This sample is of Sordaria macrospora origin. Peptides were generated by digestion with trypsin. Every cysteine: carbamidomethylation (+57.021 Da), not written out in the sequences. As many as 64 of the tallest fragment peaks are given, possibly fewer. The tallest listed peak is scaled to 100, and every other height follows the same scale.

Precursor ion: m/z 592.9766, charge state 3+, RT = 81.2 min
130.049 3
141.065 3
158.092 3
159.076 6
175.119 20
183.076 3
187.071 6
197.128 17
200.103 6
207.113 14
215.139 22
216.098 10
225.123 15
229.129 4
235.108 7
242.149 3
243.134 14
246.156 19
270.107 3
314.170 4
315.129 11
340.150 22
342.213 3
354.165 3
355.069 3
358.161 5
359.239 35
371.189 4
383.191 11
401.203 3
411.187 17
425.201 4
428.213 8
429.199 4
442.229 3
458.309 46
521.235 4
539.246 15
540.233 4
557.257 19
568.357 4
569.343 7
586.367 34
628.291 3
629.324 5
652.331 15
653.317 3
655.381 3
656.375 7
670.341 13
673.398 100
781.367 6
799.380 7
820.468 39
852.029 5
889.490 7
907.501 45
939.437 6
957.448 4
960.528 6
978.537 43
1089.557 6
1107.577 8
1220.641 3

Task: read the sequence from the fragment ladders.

Precursor m/z 592.9766 at 3+ works out to 1775.908 Da neutral mass.

y series | from C-terminus | start H2O + H+ (19.018):
y1 175.119: +156.101 = R
y2 246.156: +71.037 = A
y3 359.239: +113.083 = L/I
y4 458.309: +99.070 = V
y5 586.367: +128.058 = Q
y6 673.398: +87.031 = S
y7 820.468: +147.070 = F
y8 907.501: +87.033 = S
y9 978.537: +71.036 = A
y10 1107.577: +129.040 = E
Gap from the last y ion to MH+: 669.34 = a stretch of undetermined residues

b series, read from the N-terminus, starting from a proton (1.007):
b2 243.134: +242.127 = a gap (could be E + L/I, or K + N, in either order)
b3 358.161: +115.027 = D
b4 429.199: +71.038 = A
b5 557.257: +128.058 = Q
b6 670.341: +113.084 = L/I
b7 799.380: +129.039 = E
b9 957.448: +158.068 = a gap (could be A + S, or G + T, in either order)

Partial sequence: [242.127]DAQLEASFSQVLAR. L is written for L/I.

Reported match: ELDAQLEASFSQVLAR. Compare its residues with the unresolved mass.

242.127 Da is EL, whose residues add up to 242.127.
Its calculated mass is 1775.905 Da, and the precursor gives 1775.908.

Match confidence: 99%
Assigned peaks: int AS-H2O 141.065 | y1-NH3 158.092 | int AS 159.076 | y1 175.119 | int DA 187.071 | int AQ 200.103 | int SF-CO 207.113 | a2 215.139 | int SQ 216.098 | b2-H2O 225.123 | y2-NH3 229.129 | int SF 235.108 | int QL 242.149 | b2 243.134 | y2 246.156 | int LEA 314.170 | int DAQ 315.129 | b3-H2O 340.150 | y3-NH3 342.213 | b3 358.161 | y3 359.239 | int QLE 371.189 | a4 401.203 | b4-H2O 411.187 | int LDAQ 428.213 | b4 429.199 | int AQLE 442.229 | y4 458.309 | b5-H2O 539.246 | b5-NH3 540.233 | b5 557.257 | y5-NH3 569.343 | y5 586.367 | b6-H2O 652.331 | b6-NH3 653.317 | y6-NH3 656.375 | b6 670.341 | y6 673.398 | b7-H2O 781.367 | b7 799.380 | y7 820.468 | y8-H2O 889.490 | y8 907.501 | b9-H2O 939.437 | b9 957.448 | y9-H2O 960.528 | y9 978.537 | y10 1107.577